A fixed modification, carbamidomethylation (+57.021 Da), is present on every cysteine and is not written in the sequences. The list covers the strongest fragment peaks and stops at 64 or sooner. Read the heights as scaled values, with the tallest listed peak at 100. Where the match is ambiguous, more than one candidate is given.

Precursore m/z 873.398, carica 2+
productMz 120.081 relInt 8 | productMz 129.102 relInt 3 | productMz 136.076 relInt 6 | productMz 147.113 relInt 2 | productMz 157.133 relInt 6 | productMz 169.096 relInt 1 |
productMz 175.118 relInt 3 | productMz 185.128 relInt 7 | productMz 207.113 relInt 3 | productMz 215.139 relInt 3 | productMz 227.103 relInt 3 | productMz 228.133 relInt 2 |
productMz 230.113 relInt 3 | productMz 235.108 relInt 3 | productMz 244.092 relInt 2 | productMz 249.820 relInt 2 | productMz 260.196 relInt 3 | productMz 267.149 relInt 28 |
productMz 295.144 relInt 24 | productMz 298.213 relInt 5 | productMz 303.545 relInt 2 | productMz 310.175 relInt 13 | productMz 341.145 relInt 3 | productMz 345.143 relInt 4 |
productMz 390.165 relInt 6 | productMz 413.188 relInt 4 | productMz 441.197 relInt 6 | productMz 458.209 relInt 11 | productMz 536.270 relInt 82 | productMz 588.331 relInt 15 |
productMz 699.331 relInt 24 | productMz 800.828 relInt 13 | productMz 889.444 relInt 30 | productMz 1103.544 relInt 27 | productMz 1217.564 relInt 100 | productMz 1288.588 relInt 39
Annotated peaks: y1 = 147.113; y2 = 310.175; y4 = 536.270; y5 = 699.331; y10 = 1217.564; y11 = 1288.588; b2 = 295.144; b3 = 458.209; y1-H2O = 129.102; a2 = 267.149; int(YA-CO) = 207.113; int(PE) = 227.103; int(YA) = 235.108; int(YPE) = 390.165; Imm-F = 120.081; Imm-Y = 136.076
Best hit: FFYASSACIYPEYK
ID confidence: 99%
Other contenders: none
PTMs: only the fixed ones | Molecular formula: C84H112N16O23S | Monoisotopic mass: 1744.7807 Da | Backbone bonds with an ion: 7 of 13 | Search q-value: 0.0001 | Protein: NAD-dependent epimerase/dehydratase domain-containing protein (CHLRE_01g019250v5, A8HPS2) | Protein positions: 140-153 | Taxon: Chlamydomonas reinhardtii

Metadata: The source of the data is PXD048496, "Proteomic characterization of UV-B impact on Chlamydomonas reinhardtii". The sample analysed here came from Chlamydomonas reinhardtii. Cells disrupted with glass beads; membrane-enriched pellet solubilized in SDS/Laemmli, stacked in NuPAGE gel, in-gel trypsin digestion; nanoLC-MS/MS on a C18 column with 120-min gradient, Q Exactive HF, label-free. Recorded for this sample: material: cells, membrane-enriched pellet; treatment: control (UV-B blocked); time: 16 h; medium: High Salt Medium. Proteolysis: trypsin. Analysis was carried out on Q Exactive HF.